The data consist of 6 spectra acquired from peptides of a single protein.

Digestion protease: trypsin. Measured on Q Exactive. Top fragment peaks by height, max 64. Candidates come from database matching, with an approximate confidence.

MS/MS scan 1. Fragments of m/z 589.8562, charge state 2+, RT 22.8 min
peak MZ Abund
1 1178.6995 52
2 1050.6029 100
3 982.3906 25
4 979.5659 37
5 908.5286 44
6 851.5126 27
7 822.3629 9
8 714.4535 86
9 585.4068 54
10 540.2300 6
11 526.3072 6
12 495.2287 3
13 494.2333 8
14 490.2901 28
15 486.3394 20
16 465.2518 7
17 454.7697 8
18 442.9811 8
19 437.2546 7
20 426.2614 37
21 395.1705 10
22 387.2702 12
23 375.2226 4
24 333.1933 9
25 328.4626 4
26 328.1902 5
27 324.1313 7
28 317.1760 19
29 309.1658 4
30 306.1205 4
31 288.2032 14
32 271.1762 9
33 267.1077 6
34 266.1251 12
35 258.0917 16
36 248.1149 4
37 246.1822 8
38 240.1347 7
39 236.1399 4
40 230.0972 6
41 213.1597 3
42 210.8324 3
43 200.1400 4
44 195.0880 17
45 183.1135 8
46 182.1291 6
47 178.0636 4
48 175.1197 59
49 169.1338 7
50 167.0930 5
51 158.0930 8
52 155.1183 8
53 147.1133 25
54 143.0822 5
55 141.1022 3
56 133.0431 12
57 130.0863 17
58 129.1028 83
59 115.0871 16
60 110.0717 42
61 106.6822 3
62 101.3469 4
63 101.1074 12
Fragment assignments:
175.1197  y1+ +R
288.2032  y2+ +L
387.2702  y3+ +V
486.3394  y4+ +V
585.4068  y5+ +V
714.4535  y6+ +E
851.5126  y7+ +H
426.2614  y7++
908.5286  y8+ +G
454.7697  y8++
979.5659  y9+ +A
490.2901  y9++
1050.6029  y10+ +A
200.1400  b2+ +KA
271.1762  b3+ +A
465.2518  b5+ +GH
158.0930  y1-NH3+
182.1291  b2-H2O+
183.1135  b2-NH3+
437.2546  b9-H2O++
101.1074  a1+
1178.6995  prec+
115.0871  internal-AA-CO
143.0822  internal-AA
167.0930  internal-GH-CO
195.0880  internal-GH
213.1597  internal-VL
266.1251  internal-AGH
267.1077  internal-HE
306.1205  internal-GHE-H2O
324.1313  internal-GHE
395.1705  internal-AGHE
110.0717  H immonium
Best match: KAAGHEVVVLR (near certain, 99%)

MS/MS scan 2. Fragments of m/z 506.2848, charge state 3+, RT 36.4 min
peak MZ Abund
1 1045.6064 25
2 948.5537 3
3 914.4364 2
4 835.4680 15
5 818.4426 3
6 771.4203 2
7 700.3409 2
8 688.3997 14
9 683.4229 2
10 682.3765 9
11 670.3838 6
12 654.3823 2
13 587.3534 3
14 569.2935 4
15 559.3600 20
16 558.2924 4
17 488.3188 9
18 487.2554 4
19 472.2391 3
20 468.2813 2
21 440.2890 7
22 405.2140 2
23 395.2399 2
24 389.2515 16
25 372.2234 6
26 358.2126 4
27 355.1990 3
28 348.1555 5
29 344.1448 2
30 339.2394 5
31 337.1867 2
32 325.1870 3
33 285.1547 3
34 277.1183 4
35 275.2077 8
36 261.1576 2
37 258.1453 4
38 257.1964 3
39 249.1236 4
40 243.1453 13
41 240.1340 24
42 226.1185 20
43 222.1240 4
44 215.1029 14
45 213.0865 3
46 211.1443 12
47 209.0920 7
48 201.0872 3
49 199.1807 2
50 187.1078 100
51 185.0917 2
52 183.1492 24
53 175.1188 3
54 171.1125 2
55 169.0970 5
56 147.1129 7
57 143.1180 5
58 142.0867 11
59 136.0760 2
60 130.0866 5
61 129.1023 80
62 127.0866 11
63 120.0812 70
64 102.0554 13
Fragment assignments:
147.1129  y1+ +K
275.2077  y2+ +K
389.2515  y3+ +N
488.3188  y4+ +V
559.3600  y5+ +A
688.3997  y6+ +E
835.4680  y7+ +F
948.5537  y8+ +I
1045.6064  y9+ +P
587.3534  y10++ +K
215.1029  b2+ +DV
344.1448  b3+ +E
472.2391  b4+ +K
569.2935  b5+ +P
682.3765  b6+ +I
129.1023  y1-H2O+
130.0866  y1-NH3+
257.1964  y2-H2O+
372.2234  y3-NH3+
670.3838  y6-H2O+
818.4426  y7-NH3+
187.1078  a2+
654.3823  a6+
143.1180  internal-AV-CO
171.1125  internal-AV
183.1492  internal-PI-CO
201.0872  internal-EA
211.1443  internal-PI
240.1340  internal-EK-H2O
243.1453  internal-NK
249.1236  internal-FE-CO
258.1453  internal-EK
261.1576  internal-IF
277.1183  internal-FE
285.1547  internal-AVN
337.1867  internal-EKP-H2O
339.2394  internal-KPI
348.1555  internal-FEA
355.1990  internal-EKP
358.2126  internal-PIF
468.2813  internal-EKPI
487.2554  internal-PIFE
558.2924  internal-PIFEA
102.0554  E immonium
120.0812  F immonium
Best match: DVEKPIFEAVNKK (near certain, 99%)

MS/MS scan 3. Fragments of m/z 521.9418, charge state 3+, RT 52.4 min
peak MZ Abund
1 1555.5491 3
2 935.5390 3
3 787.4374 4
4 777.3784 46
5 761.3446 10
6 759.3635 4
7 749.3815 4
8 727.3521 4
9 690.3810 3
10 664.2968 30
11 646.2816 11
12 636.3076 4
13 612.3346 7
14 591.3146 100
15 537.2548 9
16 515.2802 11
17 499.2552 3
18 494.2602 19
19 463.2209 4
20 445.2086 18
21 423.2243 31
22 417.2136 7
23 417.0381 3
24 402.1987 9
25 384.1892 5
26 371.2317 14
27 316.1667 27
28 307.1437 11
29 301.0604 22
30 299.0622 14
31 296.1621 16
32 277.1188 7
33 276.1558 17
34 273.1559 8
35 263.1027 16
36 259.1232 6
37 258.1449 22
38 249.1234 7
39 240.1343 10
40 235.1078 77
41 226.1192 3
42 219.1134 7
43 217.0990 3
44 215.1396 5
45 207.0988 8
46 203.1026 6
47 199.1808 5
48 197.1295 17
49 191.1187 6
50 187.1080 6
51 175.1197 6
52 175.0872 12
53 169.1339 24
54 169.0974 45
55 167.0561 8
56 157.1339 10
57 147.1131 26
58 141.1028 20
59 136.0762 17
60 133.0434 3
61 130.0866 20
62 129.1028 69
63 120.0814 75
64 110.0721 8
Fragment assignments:
147.1131  y1+ +K
276.1558  y2+ +E
423.2243  y3+ +F
494.2602  y4+ +A
591.3146  y5+ +P
296.1621  y5++
690.3810  y6+ +V
787.4374  y7+ +P
515.2802  y9++ +EL
263.1027  b2+ +DF
664.2968  b6+
777.3784  b7+ +L
129.1028  y1-H2O+
130.0866  y1-NH3+
258.1449  y2-H2O+
259.1232  b5-H2O++
646.2816  b6-H2O+
759.3635  b7-H2O+
235.1078  a2+
749.3815  a7+
141.1028  internal-PA-CO
169.0974  internal-PA
169.1339  internal-PV-CO
191.1187  internal-AF-CO
197.1295  internal-PV
219.1134  internal-AF
249.1234  internal-FE-CO
273.1559  internal-SGK
277.1188  internal-FE
316.1667  internal-PAF
371.2317  internal-KEL
402.1987  internal-SGKE
445.2086  internal-PAFE
120.0814  F immonium
Best match: DFSGKELPVPAFEK (near certain, 99%)

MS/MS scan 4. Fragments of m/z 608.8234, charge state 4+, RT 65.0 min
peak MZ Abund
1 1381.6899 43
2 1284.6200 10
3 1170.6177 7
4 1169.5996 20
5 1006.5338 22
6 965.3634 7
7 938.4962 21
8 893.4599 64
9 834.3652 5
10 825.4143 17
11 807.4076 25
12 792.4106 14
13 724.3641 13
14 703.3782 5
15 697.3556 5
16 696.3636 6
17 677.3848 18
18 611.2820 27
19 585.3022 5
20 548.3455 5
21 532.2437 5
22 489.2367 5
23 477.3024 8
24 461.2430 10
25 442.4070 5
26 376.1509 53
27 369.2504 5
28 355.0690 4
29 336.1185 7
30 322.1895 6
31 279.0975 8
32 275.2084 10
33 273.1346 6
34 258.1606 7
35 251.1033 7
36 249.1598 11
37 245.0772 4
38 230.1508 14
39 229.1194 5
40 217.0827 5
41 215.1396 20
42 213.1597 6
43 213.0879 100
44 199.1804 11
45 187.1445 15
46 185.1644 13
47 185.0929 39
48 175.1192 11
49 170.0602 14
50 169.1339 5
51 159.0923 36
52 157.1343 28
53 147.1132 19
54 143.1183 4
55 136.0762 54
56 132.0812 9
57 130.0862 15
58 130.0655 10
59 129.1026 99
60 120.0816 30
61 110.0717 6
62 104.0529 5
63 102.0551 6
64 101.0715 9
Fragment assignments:
147.1132  y1+ +K
275.2084  y2+ +K
477.3024  y4+ +TT
548.3455  y5+ +A
677.3848  y6+ +E
792.4106  y7+ +D
893.4599  y8+ +T
1006.5338  y9+ +L
1169.5996  y10+ +Y
585.3022  y10++
1284.6200  y11+ +D
1381.6899  y12+ +P
611.2820  b5+
724.3641  b6+ +L
825.4143  b7+ +T
938.4962  b8+ +L
129.1026  y1-H2O+
130.0862  y1-NH3+
230.1508  y4-H2O++
258.1606  b2-H2O+
807.4076  b7-H2O+
461.2430  b8-NH3++
185.0929  internal-PD-CO
187.1445  internal-LT-CO
213.0879  internal-PD
215.1396  internal-LT
217.0827  internal-TD
229.1194  internal-DL
245.0772  internal-DE
251.1033  internal-YD-CO
279.0975  internal-YD
336.1185  internal-GYD
376.1509  internal-PDY
489.2367  internal-IPDY
102.0551  E immonium
120.0816  F immonium
136.0762  Y immonium
Best match: KFGYDLTLIPDYLTDEATTKK (near certain, 99%)

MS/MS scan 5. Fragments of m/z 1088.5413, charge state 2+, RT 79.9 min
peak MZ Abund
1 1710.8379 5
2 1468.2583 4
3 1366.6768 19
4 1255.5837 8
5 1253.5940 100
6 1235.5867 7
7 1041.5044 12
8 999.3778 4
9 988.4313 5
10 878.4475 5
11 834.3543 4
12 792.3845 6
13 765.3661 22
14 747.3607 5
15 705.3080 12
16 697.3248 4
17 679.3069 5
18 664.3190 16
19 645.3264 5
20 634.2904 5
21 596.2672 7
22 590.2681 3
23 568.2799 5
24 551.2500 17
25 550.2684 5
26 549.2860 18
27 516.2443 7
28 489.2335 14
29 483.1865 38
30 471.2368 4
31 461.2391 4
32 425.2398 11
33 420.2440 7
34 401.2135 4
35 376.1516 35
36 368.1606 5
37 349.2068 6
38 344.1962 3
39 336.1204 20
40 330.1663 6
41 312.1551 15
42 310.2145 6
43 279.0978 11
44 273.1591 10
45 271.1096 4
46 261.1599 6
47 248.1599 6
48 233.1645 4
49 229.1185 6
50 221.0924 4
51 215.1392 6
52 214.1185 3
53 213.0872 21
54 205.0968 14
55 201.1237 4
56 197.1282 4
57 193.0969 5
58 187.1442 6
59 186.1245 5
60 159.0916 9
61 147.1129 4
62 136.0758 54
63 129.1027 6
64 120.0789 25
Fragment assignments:
147.1129  y1+ +K
248.1599  y2+ +T
349.2068  y3+ +T
420.2440  y4+ +A
549.2860  y5+ +E
664.3190  y6+ +D
765.3661  y7+ +T
878.4475  y8+ +L
1041.5044  y9+ +Y
1253.5940  y11+ +PD
1366.6768  y12+ +I
205.0968  b2+ +FG
368.1606  b3+ +Y
483.1865  b4+ +D
596.2672  b5+ +L
697.3248  b6+ +T
129.1027  y1-H2O+
747.3607  y7-H2O+
1235.5867  y11-H2O+
679.3069  b6-H2O+
792.3845  b7-H2O+
568.2799  a5+
187.1442  internal-LT-CO
193.0969  internal-GY-CO
197.1282  internal-LT-H2O
201.1237  internal-DL-CO
213.0872  internal-PD
215.1392  internal-LT
221.0924  internal-GY
229.1185  internal-DL
279.0978  internal-YD
312.1551  internal-DLT-H2O
330.1663  internal-DLT
336.1204  internal-GYD
376.1516  internal-PDY
489.2335  internal-IPDY
705.3080  internal-PDYLTD
120.0789  F immonium
136.0758  Y immonium
Best match: FGYDLTLIPDYLTDEATTK (near certain, 99%)

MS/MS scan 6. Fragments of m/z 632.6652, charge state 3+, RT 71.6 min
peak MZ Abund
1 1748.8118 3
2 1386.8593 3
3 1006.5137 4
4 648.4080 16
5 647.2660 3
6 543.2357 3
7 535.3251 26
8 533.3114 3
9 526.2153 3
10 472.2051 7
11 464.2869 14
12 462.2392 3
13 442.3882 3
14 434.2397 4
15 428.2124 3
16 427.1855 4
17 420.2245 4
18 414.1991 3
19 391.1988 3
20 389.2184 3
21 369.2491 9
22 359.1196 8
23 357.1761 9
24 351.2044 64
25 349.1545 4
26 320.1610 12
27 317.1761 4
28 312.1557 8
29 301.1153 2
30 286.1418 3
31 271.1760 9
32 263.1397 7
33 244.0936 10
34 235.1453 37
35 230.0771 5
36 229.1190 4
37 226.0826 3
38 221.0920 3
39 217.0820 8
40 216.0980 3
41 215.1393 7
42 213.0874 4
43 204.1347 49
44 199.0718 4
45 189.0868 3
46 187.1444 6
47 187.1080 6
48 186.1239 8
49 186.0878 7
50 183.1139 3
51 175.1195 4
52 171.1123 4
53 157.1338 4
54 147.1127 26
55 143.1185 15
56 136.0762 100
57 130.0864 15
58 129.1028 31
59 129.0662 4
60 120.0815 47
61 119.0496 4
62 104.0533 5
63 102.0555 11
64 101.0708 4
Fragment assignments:
147.1127  y1+ +K
204.1347  y2+ +G
351.2044  y3+ +F
464.2869  y4+ +I
535.3251  y5+ +A
648.4080  y6+ +I
1006.5137  y9+ +DNE
263.1397  b2+ +VY
320.1610  b3+ +G
391.1988  b4+ +A
129.1028  y1-H2O+
130.0864  y1-NH3+
186.1239  y2-H2O+
187.1080  y2-NH3+
235.1453  a2+
101.0708  internal-GA-CO
129.0662  internal-GA
143.1185  internal-GI-CO
171.1123  internal-GI
186.0878  internal-GAG
187.1444  internal-TL-CO
189.0868  internal-DT-CO
199.0718  internal-DT-H2O
215.1393  internal-TL
216.0980  internal-NE-CO
217.0820  internal-DT
221.0920  internal-YG
226.0826  internal-NE-H2O
229.1190  internal-ID
230.0771  internal-DN
244.0936  internal-NE
286.1418  internal-GID
357.1761  internal-NEI
359.1196  internal-DNE
389.2184  internal-AIFG
428.2124  internal-NEIA
472.2051  internal-LDNE
102.0555  E immonium
120.0815  F immonium
136.0762  Y immonium
Best match: VYGAGIDTLDNEIAIFGK (near certain, 99%)

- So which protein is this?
  4-phosphoerythronate dehydrogenase (pdxB, A0A0B7GX89, Treponema phagedenis).

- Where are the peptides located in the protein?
  DVEKPIFEAVNKK (10-22), KFGYDLTLIPDYLTDEATTKK (22-42), FGYDLTLIPDYLTDEATTK (23-41), KAAGHEVVVLR (42-52), VYGAGIDTLDNEIAIFGK (253-270), DFSGKELPVPAFEK (271-284).

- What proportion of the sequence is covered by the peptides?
  Covered: 75 of 331 residues = 23%.